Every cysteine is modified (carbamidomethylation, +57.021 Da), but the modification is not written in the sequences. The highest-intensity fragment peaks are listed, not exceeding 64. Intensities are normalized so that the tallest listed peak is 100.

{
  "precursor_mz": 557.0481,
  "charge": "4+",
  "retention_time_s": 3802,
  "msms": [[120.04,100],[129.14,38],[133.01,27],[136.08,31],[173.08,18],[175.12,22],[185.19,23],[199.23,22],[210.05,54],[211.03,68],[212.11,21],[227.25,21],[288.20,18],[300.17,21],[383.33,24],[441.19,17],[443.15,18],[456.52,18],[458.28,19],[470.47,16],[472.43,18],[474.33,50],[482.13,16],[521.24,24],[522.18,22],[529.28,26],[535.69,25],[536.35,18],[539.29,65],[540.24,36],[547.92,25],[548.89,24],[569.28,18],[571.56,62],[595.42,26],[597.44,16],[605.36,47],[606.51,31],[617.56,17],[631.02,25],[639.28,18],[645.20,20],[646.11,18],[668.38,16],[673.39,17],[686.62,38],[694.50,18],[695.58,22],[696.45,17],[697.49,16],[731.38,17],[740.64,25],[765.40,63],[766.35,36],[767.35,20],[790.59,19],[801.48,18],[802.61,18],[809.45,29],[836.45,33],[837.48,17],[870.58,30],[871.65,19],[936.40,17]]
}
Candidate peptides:
1. VRKALPELYAFTACMWLR, firm, 99%
Modifications: only the fixed ones | Calculated monoisotopic mass: 2224.1649 Da | Explained intensity: 33% | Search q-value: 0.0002 | From protein: Neuronal pentraxin receptor (NPTXR, O95502) | Organism: Homo sapiens | Residues whose order the peaks leave open: V1-A10
Peaks accounted for: {"120.04": "Imm-F", "765.40": "y5", "571.56": "b10^2", "474.33": "y3", "605.36": "y4", "686.62": "b12-18^2", "766.35": "y5 isotope", "836.45": "y6", "136.08": "Imm-Y", "383.33": "y5^2", "695.58": "b12^2", "175.12": "y1", "645.20": "b11^2", "288.20": "y2", "837.48": "y6 isotope"}

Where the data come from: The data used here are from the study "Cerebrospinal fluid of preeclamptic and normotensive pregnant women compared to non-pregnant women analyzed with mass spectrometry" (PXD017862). Sample origin: Homo sapiens. The sample: material: cerebrospinal fluid; clinical group: preeclampsia. Enzymatic digestion was performed using trypsin. What were the spectra measured on? Orbitrap Fusion Lumos. MS2 resolution: low (0.5 m/z tolerance).